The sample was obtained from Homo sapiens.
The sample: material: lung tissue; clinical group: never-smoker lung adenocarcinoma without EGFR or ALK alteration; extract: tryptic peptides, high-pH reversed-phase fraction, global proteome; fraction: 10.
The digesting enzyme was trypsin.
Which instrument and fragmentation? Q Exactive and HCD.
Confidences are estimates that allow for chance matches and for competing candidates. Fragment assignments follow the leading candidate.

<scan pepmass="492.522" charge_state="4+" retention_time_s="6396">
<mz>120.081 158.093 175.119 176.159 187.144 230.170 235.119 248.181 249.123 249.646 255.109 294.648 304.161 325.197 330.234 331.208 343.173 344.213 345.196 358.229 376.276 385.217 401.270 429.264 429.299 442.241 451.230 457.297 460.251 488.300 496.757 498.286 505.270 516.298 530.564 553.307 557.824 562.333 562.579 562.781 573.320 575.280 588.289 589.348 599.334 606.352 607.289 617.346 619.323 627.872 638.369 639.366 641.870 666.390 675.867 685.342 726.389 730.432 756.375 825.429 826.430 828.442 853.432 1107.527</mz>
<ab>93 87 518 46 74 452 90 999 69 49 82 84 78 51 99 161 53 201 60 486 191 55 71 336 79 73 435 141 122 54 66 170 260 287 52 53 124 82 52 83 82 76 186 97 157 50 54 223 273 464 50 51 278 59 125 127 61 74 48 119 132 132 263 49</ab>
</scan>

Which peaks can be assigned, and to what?
175.119: y1 +R, 304.161: y2 +E, 451.230: y3 +F, 588.289: y4 +H, 294.648: y4^2, 685.342: y5 +P, 343.173: y5^2, 756.375: y6 +A, 853.432: y7 +P, 505.270: y8^2 +R, 562.781: y9^2 +D, 619.323: y10^2 +I, 675.867: y11^2 +L, 726.389: y12^2 +T, 358.229: b1 +[TMT6plex]-Q, 429.264: b2 +A, 516.298: b3 +S, 617.346: b4 +T, 730.432: b5 +L, 557.824: b8^2 +IDR, 606.352: b9^2 +P, 641.870: b10^2 +A, 158.093: y1-17, 496.757: y8-17^2, 1107.527: y9-17, 498.286: b3-18, 599.334: b4-18, 330.234: a1, 401.270: a2, 488.300: a3, 589.348: a4, 235.119: int(PH), 325.197: int(RPA), 385.217: int(IDR), 120.081: immonium F, 230.170: whole tag

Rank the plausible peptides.
[TMT6plex]-QASTLIDRPAPHFER [0.99]

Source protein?
Band 4.1-like protein 2 (EPB41L2, O43491), residues 527 to 541.

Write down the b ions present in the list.
b1, b2, b3, b4, b5, b8, b9 and b10.

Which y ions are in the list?
y1, y2, y3, y4, y5, y6, y7, y8, y9, y10, y11 and y12.